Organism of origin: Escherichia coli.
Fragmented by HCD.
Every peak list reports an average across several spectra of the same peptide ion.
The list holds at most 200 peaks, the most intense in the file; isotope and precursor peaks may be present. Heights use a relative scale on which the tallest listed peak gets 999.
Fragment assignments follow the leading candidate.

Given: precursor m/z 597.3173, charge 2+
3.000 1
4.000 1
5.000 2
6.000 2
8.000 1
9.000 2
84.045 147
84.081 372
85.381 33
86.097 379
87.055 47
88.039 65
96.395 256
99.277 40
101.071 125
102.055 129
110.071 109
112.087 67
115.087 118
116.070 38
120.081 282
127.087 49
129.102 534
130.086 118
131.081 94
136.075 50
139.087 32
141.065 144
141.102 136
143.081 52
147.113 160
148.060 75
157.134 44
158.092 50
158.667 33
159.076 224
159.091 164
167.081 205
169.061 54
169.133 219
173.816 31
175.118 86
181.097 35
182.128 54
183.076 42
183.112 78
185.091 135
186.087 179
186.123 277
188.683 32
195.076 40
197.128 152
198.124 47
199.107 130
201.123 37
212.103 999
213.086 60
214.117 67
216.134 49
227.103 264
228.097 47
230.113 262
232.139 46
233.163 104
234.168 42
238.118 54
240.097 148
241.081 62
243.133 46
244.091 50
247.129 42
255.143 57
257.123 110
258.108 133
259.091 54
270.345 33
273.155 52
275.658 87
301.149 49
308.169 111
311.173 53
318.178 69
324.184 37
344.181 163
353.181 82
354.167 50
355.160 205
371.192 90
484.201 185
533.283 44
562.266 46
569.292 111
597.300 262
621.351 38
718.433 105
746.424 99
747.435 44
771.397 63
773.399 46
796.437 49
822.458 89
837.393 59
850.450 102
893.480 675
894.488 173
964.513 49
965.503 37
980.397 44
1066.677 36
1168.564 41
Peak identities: 148.060 = y1 +E, 247.129 = y2 +V, 344.181 = y3 +P, 569.292 = y5 +PQ, 796.437 = y7 +AR, 893.480 = y8 +P, 964.513 = y9 +A, 159.076 = b2 +AS, 230.113 = b3 +A, 301.149 = b4 +A, 850.450 = b9, 141.065 = b2-H2O, 212.103 = b3-H2O, 131.081 = a2, 273.155 = a4, 822.458 = a9, 311.173 = int AAPA, 84.045 = imm E-H2O, 101.071 = imm Q, 102.055 = imm E, 112.087 = imm R-NH3, 894.488 = y8 isotope, 965.503 = y9 isotope
Interpretation: ASAAPARPQPVE
Estimated confidence: 99%
PTMs: none
Chemical formula: C51H84N16O17
Intensity explained: 32%
Bonds covered: 8 of 11
Residues whose order the peaks leave open: A1-S2, A6-R7, P8-Q9